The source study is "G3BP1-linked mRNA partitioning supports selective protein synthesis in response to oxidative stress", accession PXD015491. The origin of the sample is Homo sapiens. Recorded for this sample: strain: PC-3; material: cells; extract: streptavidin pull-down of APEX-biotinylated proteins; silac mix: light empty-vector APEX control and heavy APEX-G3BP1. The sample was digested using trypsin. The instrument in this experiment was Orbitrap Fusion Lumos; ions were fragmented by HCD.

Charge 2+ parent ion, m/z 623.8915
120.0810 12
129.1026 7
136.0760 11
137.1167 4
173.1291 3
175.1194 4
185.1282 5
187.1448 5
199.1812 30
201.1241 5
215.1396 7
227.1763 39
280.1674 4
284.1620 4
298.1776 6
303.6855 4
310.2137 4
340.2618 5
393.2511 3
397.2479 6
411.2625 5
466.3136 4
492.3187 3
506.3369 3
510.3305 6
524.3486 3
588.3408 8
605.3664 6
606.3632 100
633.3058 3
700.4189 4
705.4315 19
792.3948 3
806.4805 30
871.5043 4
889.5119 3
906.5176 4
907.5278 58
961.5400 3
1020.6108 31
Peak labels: y1 = 185.1282 | y5 = 606.3632 | y5 2+ = 303.6855 | y6 = 705.4315 | y7 = 806.4805 | y8 = 907.5278 | y9 = 1020.6108 | b2 = 227.1763 | b3 = 340.2618 | y8-H2O = 889.5119 | b5-H2O = 524.3486 | a2 = 199.1812 | internal-TV-CO = 173.1291 | internal-IT-CO = 187.1448 | internal-TV = 201.1241 | internal-IT = 215.1396 | internal-TVP-H2O = 280.1674 | internal-TVP = 298.1776
Proposed sequence: ILITTVPPNLR[Label:13C(6)15N(4)] (confident, 99%)
PTMs: a heavy SILAC label on R11; Calculated mass: 1245.7684 Da; Mass error: +0.0 ppm; Intensity explained: 76%; Backbone bonds with an ion: 6 of 10; Source protein: Interleukin enhancer-binding factor 2 (ILF2, Q12905); Position in protein: 175-185; Species: Homo sapiens; Measured neutral mass: 1245.768 Da; Order not fixed by the main ion series: P7-L10